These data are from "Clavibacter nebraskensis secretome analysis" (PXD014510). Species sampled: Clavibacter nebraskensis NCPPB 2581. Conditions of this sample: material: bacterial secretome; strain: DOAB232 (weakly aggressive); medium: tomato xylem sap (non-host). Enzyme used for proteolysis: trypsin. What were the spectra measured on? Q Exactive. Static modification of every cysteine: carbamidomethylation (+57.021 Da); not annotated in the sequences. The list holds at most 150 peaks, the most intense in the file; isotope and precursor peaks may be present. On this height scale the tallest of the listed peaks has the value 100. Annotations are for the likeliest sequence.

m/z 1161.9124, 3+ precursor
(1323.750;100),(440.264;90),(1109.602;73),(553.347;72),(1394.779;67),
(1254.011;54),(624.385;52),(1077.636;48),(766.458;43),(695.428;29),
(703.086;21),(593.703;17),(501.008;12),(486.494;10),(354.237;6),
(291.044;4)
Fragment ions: 440.264: y4, 553.347: y5, 624.385: y6, 695.428: y7, 766.458: y8, 1109.602: y11, 1323.750: y13, 1394.779: y14
Top hit: LEANGIEVTGYDTNPDVSDVATLDDLAAALPAPR (60%); or something unlisted (40%)
Neutral mass: 3482.715 Da